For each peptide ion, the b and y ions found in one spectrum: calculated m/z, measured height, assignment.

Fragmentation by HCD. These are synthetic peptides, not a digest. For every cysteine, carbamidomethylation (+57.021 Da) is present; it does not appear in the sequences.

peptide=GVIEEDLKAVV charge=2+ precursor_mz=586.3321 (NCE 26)
118.09   35 y1
157.10   22 b2
217.15   19 y2
270.18   35 b3
288.19   5 y3
399.22   10 b4
416.29   13 y4
442.74   10 b8^2
451.75   4 y8^2
478.26   11 b9^2
508.29   32 y9^2
528.27   5 b5
529.37   12 y5
643.29   6 b6
644.40   21 y6
756.38   15 b7
773.44   57 y7
884.47   26 b8
902.48   80 y8
955.51   100 b9
1015.57   28 y9
1054.58   42 b10

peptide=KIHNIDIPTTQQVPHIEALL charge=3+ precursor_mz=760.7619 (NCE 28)
132.10   46 y1
245.19   25 y2
348.21   5 y6^2
361.20   13 b6^2
379.25   9 b3
417.75   21 b7^2
466.27   13 b8^2
493.29   3 b4
516.80   12 b9^2
567.32   5 b10^2
606.37   10 b5
631.35   16 b11^2
695.38   29 b12^2
721.40   29 b6
723.90   22 y13^2
744.91   17 b13^2
792.46   47 y7
834.48   100 b7
861.97   9 b15^2
891.53   20 y8
918.51   8 b16^2
983.03   20 b17^2
1018.55   79 b18^2
1020.05   9 y18^2
1032.58   13 b9
1075.09   36 b19^2
1133.63   7 b10
1147.65   5 y10
1248.69   5 y11
1349.74   4 y12

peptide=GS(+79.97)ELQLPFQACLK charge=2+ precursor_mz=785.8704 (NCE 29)
147.11   1 y1
354.07   2 b3
420.23   4 y3
432.23   2 y7^2
491.26   5 y4
619.32   3 y5
708.30   1 b6
766.39   3 y6
863.44   100 y7
976.53   29 y8
1104.59   11 y9
1217.67   2 y10

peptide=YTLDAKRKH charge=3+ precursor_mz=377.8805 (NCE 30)
156.08   72 y1
265.12   11 b2
284.17   2 y2
284.69   3 y4^2
320.21   55 y5^2
377.72   47 y6^2
434.26   71 y7^2
440.27   10 y3
484.79   100 y8^2
568.37   12 y4
639.40   23 y5
754.43   58 y6
867.52   1 y7

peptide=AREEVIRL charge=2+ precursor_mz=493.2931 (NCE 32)
132.10   62 y1
288.20   12 y2
401.29   12 y3
427.75   75 b7^2
457.77   25 y7^2
486.23   50 b4
500.36   38 y4
585.30   100 b5
629.40   38 y5
698.38   75 b6
758.44   100 y6

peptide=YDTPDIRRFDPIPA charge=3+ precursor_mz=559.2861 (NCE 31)
187.11   100 y2
279.10   11 b2
380.15   3 b3
397.24   2 y4
542.82   19 y9^2
640.31   48 b10^2
648.86   8 y11^2
688.83   14 b11^2
699.38   20 y12^2
745.38   46 b12^2
756.89   18 y13^2

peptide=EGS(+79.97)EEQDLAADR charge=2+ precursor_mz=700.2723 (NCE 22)
290.15   37 y2
354.07   4 b3
361.18   90 y3
432.22   100 y4
483.11   3 b4
545.30   34 y5
612.15   5 b5
660.33   63 y6
788.39   66 y7
855.24   7 b7
917.43   37 y8
968.32   3 b8
1039.36   3 b9
1046.47   8 y9
1213.47   2 y10
1225.43   3 b11

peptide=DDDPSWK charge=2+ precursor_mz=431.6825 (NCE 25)
147.11   9 y1
231.06   53 b2
259.14   9 y4^2
316.66   4 y5^2
333.19   9 y2
346.09   22 b3
420.22   12 y3
443.14   1 b4
517.28   100 y4
530.17   1 b5
632.30   50 y5
747.33   7 y6

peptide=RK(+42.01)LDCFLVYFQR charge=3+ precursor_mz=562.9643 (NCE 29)
175.12   7 y1
278.17   3 b4^2
303.18   6 y2
307.16   6 y4^2
356.69   1 y5^2
358.18   8 b5^2
431.72   9 b6^2
440.30   4 b3
450.25   28 y3
488.26   8 b7^2
555.32   16 b4
613.31   100 y4
712.38   87 y5
715.36   47 b5
825.46   31 y6
862.42   72 b6
972.53   4 y7
975.51   41 b7
1074.58   10 b8

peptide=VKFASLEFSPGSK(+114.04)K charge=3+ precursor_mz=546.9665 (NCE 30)
147.11   3 y1
228.17   5 b2
315.68   76 y5^2
359.20   12 y6^2
375.24   2 b3
388.22   3 b7^2
389.25   4 y2
432.73   2 y7^2
446.28   2 b4
476.28   6 y3
505.27   2 b9^2
533.31   28 b5
630.36   100 y5
646.39   7 b6
706.36   2 y12^2
717.39   21 y6
775.43   25 b7
864.46   11 y7
922.50   11 b8
993.50   6 y8
1009.54   5 b9
1193.62   1 y10

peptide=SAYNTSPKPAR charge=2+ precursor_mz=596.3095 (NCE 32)
159.08   19 b2
175.12   13 y1
322.14   16 b3
328.20   6 y6^2
343.21   48 y3
378.72   10 y7^2
435.74   35 y8^2
436.18   6 b4
471.30   6 y4
509.25   6 b10^2
517.27   94 y9^2
537.23   10 b5
552.79   16 y10^2
568.36   100 y5
624.26   3 b6
655.39   65 y6
756.44   52 y7
870.48   52 y8
1033.54   19 y9

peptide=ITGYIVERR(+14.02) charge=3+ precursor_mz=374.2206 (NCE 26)
173.12   6 y2^2
189.13   12 y1
215.14   5 b2
343.72   5 y5^2
345.24   7 y2
425.25   4 y6^2
435.22   2 b4
453.76   56 y7^2
474.28   2 y3
504.29   100 y8^2
573.35   3 y4
686.43   1 y5

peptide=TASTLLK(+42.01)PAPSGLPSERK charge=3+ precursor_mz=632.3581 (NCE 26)
173.09   30 b2
260.12   5 b3
303.21   2 y2
308.67   9 y5^2
361.17   3 b4
379.23   4 b7^2
427.75   3 b8^2
474.26   8 b5
485.77   36 y9^2
521.29   6 y10^2
569.81   99 y11^2
587.34   4 b6
616.34   24 y5
654.87   75 y12^2
711.41   67 y13^2
757.45   7 b7
767.95   34 y14^2
786.45   5 y7
818.48   26 y15^2
861.99   100 y16^2
873.48   4 y8
897.51   5 y17^2
925.54   2 b9
970.53   35 y9
1041.57   3 y10
1138.62   48 y11
1166.64   2 b12
1308.73   2 y12